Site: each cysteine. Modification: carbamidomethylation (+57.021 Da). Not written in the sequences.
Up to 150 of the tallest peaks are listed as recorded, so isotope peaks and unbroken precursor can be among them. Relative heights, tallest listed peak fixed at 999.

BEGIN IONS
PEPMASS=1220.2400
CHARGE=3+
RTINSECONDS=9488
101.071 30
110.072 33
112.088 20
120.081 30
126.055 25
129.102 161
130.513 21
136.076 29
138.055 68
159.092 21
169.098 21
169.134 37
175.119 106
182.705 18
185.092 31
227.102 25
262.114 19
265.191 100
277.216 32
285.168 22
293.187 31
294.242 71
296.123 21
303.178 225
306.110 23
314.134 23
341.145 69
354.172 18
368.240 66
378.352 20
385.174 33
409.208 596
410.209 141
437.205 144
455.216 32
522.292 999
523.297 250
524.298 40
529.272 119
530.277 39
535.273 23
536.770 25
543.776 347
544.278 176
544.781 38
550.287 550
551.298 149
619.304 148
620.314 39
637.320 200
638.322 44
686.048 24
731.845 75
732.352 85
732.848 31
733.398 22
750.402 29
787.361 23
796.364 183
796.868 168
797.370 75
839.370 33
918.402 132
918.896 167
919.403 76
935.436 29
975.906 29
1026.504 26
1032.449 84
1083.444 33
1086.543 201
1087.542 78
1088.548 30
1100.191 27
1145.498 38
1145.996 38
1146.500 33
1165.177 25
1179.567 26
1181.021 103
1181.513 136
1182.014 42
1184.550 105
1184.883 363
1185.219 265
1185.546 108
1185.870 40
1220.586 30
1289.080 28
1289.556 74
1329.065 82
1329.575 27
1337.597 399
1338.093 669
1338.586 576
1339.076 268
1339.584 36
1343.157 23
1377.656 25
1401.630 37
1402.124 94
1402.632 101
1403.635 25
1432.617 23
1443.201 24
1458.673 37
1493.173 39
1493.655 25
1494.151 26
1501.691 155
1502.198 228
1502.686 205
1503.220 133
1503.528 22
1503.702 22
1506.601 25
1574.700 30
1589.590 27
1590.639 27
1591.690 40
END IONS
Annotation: 175.119 = y(1)+ +R, 303.178 = y(2)+ +Q, 529.272 = y(4)+ +PE, 1086.543 = y(8)+, 543.776 = y(8)++, 731.845 = y(12)++, 796.364 = y(13)++ +E, 918.402 = y(15)++ +ED, 975.906 = y(16)++ +D, 1032.449 = y(17)++ +L, 1145.498 = y(19)++ +PE, 1181.021 = y(20)++ +A, 1337.597 = y(23)++ +PSE, 1401.630 = y(24)++ +K, 1501.691 = y(26)++ +SL, 285.168 = y(2)-H2O+, 1184.550 = y(9)-NH3+, 1574.700 = y(13)-NH3+, 787.361 = y(13)-H2O++, 1329.065 = y(23)-NH3++, 1493.173 = y(26)-NH3++, 296.123 = int(PSE-H2O), 314.134 = int(PSE), 385.174 = int(PSEA), 455.216 = int(PELD), 101.071 = imm(Q), 112.088 = imm(R-NH3), 120.081 = imm(F), 159.092 = imm(W), 530.277 = y(4)+ 13C, 544.278 = y(8)++ 13C, 544.781 = y(8)++ 13C2, 732.352 = y(12)++ 13C, 732.848 = y(12)++ 13C2, 796.868 = y(13)++ 13C, 797.370 = y(13)++ 13C2, 918.896 = y(15)++ 13C, 919.403 = y(15)++ 13C2, 1087.542 = y(8)+ 13C, 1088.548 = y(8)+ 13C2, 1145.996 = y(19)++ 13C, 1146.500 = y(19)++ 13C2, 1181.513 = y(20)++ 13C, 1182.014 = y(20)++ 13C2, 1185.546 = y(9)-NH3+ 13C, 1329.575 = y(23)-NH3++ 13C, 1338.093 = y(23)++ 13C, 1338.586 = y(23)++ 13C2, 1402.124 = y(24)++ 13C, 1402.632 = y(24)++ 13C2, 1502.198 = y(26)++ 13C
ID: (ac)-QEMLLSLKPSEAPELDEDEGFGDWSQRPEQR
Match probability: 0.99
Mods: acetylation on the N-terminus
Molecular formula: C157H240N42O57S
Calculated monoisotopic mass: 3657.6893 Da
Bond coverage: 14 of 30
From protein: Lymphocyte-specific protein 1 (LSP1, P33241)
Neutral mass: 3657.698 Da

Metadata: The material is from Homo sapiens. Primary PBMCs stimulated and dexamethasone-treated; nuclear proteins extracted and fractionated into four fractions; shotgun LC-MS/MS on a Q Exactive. Conditions of this sample: material: peripheral blood mononuclear cells; treatment: inflammatory stimulation plus dexamethasone; extract: nuclear proteins; method: Q Exactive LC-MS/MS. Enzymatic digestion was performed using trypsin. The data were collected using HCD fragmentation.